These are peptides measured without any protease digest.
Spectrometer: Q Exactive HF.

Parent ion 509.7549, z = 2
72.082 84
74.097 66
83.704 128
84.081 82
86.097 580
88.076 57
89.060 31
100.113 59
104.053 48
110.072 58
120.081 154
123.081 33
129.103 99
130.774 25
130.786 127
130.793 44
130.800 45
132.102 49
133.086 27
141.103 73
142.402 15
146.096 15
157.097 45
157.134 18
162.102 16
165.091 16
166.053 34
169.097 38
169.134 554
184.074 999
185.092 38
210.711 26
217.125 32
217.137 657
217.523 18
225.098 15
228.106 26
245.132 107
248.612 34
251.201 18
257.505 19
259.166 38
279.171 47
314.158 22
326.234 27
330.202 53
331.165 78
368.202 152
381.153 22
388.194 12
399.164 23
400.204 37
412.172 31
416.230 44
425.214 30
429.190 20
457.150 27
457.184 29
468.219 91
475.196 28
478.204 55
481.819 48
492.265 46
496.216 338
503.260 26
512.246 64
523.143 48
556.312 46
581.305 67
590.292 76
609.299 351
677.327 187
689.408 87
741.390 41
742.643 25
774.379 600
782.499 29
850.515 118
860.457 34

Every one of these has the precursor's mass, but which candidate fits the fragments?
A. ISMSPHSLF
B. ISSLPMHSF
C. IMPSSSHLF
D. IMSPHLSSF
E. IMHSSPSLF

Final answer: C, IMPSSSHLF. Matched b and y ions per candidate: 2 for A, 0 for B, 7 for C, 3 for D and 3 for E.

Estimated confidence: 0.99
Fragment assignments:
217.137  a2
774.379  y7
86.097  Imm-L/I
609.299  internal-PSSSHL
496.216  internal-PSSSH
677.327  y6
120.081  Imm-F
245.132  b2
590.292  y5
110.072  Imm-H
104.053  Imm-M
279.171  y2
416.230  y3
425.214  internal-SSHL
503.260  y4
399.164  internal-SSSH